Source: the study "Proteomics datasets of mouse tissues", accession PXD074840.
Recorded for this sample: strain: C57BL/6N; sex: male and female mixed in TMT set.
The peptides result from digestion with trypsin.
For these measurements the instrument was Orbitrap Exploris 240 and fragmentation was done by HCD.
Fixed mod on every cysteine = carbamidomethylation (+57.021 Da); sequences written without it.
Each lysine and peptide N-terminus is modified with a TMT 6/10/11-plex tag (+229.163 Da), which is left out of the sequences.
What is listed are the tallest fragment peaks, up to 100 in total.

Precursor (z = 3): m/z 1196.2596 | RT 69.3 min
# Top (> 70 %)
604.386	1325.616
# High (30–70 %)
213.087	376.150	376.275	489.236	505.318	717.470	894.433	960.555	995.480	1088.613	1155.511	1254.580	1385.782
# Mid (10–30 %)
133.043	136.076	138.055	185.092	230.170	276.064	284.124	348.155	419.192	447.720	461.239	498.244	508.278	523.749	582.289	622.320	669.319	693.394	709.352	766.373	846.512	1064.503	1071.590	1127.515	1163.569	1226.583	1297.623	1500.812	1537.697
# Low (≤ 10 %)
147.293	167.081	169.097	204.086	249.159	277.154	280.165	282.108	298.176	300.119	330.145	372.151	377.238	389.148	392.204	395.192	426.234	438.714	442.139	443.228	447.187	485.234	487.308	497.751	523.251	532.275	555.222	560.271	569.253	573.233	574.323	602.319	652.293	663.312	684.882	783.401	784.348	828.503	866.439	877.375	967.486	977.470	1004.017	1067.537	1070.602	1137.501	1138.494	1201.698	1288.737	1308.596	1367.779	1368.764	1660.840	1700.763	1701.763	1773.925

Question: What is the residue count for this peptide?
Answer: Residues: 27.

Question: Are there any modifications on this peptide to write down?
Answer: No reportable modification.

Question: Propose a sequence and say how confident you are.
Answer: FMNSGQTCVAPDYILCDPSIQNEIVEK
Confidence: secure
Alternatives: none in contention

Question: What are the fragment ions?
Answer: b10 1325.616; y3 604.386; int. PDY 376.150; b9 1254.580; int. PD 213.087; y2 505.318; b8 1155.511; y10 1385.782; y1 376.275; y4 717.470; b6 894.433; y6 960.555; y7 1088.613; int. PDYI 489.236; b7 995.480; tag ion 230.170; y5 846.512; int. PS 185.092; a9 1226.583; b3 622.320; a8 1127.515; b5 766.373; b4 709.352; y7-17 1071.590; int. APD 284.124; y11 1500.812; Imm-Y 136.076; int. CD 276.064; y10^2+ 693.394; b12 1537.697; b2 508.278; int. PSIQNE 669.319; Imm-C(cam) 133.043; a10 1297.623; int. PSIQ 426.234; y12 1660.840; int. PDYIL 602.319; y9 1288.737; b1 377.238; y8 1201.698; int. LCD 389.148; a6 866.439; int. PS-18 167.081; int. APDY 447.187; b10-17 1308.596; int. YI-28 249.159; y10-17 1368.764; int. QNE 372.151; y13 1773.925; b7-18 977.470; int. DPS-18 282.108; y7-18 1070.602; b13 iso1 1701.763; int. SIQN 443.228; int. YI 277.154; int. IQNE 485.234; int. PSI-18 280.165; y5-18 828.503; b8-17 1138.494; b13 1700.763; b8-18 1137.501; y2-18 487.308; y10-17^2+ 684.882; int. DPS 300.119; int. PSI 298.176; int. AP 169.097; y10-18 1367.779; a7 967.486

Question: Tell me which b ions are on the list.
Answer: b1, b2, b3, b4, b5, b6, b7, b8, b9, b10, b12 and b13.